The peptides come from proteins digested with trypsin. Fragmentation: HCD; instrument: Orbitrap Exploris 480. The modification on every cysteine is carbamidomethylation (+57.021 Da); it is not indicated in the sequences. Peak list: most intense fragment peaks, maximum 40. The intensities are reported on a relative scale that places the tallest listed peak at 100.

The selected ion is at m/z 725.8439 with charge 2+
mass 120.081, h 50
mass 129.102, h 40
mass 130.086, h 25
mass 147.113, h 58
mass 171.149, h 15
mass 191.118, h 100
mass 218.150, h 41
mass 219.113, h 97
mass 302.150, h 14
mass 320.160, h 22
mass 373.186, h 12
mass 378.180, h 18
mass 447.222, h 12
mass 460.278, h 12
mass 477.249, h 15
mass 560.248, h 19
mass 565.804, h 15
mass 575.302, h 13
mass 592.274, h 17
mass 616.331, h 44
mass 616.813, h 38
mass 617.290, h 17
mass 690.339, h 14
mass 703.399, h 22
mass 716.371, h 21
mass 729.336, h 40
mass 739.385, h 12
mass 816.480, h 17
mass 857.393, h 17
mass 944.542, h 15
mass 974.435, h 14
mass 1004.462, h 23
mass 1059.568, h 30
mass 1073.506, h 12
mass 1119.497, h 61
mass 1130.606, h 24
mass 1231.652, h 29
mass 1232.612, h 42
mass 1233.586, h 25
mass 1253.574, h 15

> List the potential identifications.
1. AFIDFQHDVCAK (99%)

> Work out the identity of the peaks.
120.081,imm(F)
129.102,y1-H2O
130.086,y1-NH3
147.113,y1
191.118,a2
218.150,y2
219.113,b2
378.180,y3
447.222,b4
477.249,y4
560.248,y9²⁺
592.274,y5
729.336,y6
857.393,y7
974.435,b8
1004.462,y8
1073.506,b9
1119.497,y9
Probable second peptide in the scan: AFTADQLKDELAK, charge 2, m/z 725.38; its peaks: b3 320.160, y4 460.278, y5 575.302, y6 703.399, y7 816.480, y8 944.542, y9 1059.568, y10 1130.606, y11 1231.652, b11 1232.612